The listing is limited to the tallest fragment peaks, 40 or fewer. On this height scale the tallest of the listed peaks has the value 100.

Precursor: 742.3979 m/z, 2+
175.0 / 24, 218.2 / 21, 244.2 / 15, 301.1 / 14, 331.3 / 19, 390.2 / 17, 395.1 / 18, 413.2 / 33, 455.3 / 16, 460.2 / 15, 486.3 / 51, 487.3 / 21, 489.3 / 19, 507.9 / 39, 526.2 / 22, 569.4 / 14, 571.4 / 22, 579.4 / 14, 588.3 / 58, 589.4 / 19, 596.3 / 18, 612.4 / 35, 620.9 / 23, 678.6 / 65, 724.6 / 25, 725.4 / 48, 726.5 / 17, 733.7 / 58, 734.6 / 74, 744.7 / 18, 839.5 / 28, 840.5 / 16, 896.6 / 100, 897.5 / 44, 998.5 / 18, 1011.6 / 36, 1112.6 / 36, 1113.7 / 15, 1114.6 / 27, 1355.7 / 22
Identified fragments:
- 175.0: y1 +R
- 486.3: y4 +PLT
- 839.5: y7 +PQK
- 896.6: y8 +G
- 1011.6: y9 +D
- 1112.6: y10 +T
- 620.9: y11(2+) +Q
- 1355.7: y12 +D
- 678.6: y12(2+)
- 244.2: b2 +KD
- 588.3: b5 +QTD
- 998.5: b9
- 455.3: b4-18
- 571.4: b5-17
- 725.4: y6-17 or b7-17
- 733.7: parent-18(2+)
- 487.3: y4+i
- 589.4: b5+i
- 840.5: y7+i
- 897.5: y8+i
- 1113.7: y10+i
Best match: KDQTDGPQKPLTR 0.99
Chemical formula: C62H106N20O22
Measured neutral mass: 1482.781 Da
Order not fixed by the main ion series: P7-K9, P10-T12

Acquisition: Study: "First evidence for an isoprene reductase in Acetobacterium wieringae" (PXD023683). Sample conditions: organism: enrichment culture (Acetobacterium wieringae and Comamonas sp.); material: cells; medium: H2/bicarbonate minimal medium; treatment: isoprene; time: 10 days. The peptides come from proteins digested with trypsin. Instrument used: Orbitrap Fusion Lumos. Fragmentation used: HCD. The fragment scans are low resolution (about ±0.5 m/z).